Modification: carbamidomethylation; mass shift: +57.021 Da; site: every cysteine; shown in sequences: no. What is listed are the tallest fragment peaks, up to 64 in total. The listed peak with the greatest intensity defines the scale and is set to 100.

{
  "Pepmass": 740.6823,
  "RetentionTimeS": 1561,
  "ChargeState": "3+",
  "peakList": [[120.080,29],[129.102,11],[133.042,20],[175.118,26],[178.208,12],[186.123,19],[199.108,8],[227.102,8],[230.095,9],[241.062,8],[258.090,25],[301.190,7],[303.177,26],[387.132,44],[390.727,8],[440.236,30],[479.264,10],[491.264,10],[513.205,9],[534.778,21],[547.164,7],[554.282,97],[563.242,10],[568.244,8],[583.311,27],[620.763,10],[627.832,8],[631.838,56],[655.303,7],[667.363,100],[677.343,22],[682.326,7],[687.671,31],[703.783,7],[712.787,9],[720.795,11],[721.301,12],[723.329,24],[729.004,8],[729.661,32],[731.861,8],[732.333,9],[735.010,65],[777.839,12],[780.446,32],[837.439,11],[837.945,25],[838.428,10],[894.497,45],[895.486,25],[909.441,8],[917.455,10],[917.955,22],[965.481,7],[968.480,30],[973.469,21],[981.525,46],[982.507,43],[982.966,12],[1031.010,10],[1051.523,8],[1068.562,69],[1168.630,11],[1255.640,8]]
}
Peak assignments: 175.12 is y1 +R, 303.18 is y2 +Q, 440.24 is y3 +H, 554.28 is y4 +N, 667.36 is y5 +I, 780.45 is y6 +L, 390.73 is y6^2, 894.50 is y7 +N, 981.53 is y8 +S, 491.26 is y8^2, 1068.56 is y9 +S, 534.78 is y9^2, 627.83 is y11^2 +SV, 837.44 is y15^2, 917.46 is y16^2 +C, 258.09 is b2 +CP, 387.13 is b3 +E, 547.16 is b4 +C, 720.80 is b13^2, 1051.52 is y9-17, 973.47 is y17-17^2, 133.04 is a1, 230.10 is a2, 735.01 is precursor-17^3, 186.12 is internal-GK, 199.11 is internal-PE-28, 227.10 is internal-PE, 120.08 is F immonium, 721.30 is b13^2 isotope, 895.49 is y7 isotope, 917.96 is y16^2 isotope
Suggested sequence: CPECGKSFSVSSNLINHQR
Certainty: almost certain
Close rivals: none
Chemical formula: C91H146N30O31S2 | Mass error: +1.8 ppm | Cleavages seen: 13 of 18 | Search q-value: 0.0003

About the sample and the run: Synthetic tryptic peptides representing human proteins were made in pools of about 1,000 peptides and measured by LC-MS/MS. Runs differ by peptide pool and by fragmentation method (HCD, CID, ETD, EThCD), to build a spectral library for deep-learning spectrum prediction. The sample: run type: standard; material: synthetic tryptic peptide pool. The fragmentation method was HCD, and the measurements were made on Orbitrap Fusion ETD. The sample consists of synthetic peptides.